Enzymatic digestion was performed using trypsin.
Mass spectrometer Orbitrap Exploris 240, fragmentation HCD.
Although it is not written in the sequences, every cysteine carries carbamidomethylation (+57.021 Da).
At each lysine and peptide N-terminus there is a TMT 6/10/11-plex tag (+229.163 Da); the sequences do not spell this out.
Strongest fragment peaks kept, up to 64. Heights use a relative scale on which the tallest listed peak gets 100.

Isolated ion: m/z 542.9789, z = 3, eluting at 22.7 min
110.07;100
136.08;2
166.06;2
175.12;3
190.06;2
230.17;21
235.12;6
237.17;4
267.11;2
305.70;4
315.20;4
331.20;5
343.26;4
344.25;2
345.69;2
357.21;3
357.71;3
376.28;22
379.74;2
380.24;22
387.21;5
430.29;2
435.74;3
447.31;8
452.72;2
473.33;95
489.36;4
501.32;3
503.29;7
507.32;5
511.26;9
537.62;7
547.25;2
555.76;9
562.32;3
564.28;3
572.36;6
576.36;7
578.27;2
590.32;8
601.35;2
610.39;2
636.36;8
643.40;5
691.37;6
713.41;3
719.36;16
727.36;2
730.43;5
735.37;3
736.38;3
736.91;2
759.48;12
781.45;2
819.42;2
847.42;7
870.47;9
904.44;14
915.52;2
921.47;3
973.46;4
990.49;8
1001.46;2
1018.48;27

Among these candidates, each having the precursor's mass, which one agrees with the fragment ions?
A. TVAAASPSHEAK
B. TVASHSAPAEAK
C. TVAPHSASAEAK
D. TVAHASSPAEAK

TVAAASPSHEAK, option A.

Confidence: 99%
Explained peaks:
imm(H)	110.07
tag ion	230.17
int HE	267.11
y4++	357.21
y1	376.28
b2	430.29
y2	447.31
a3	473.33
b3	501.32
b4	572.36
y3	576.36
y10-H2O++	590.32
b5	643.40
y4	713.41
b6	730.43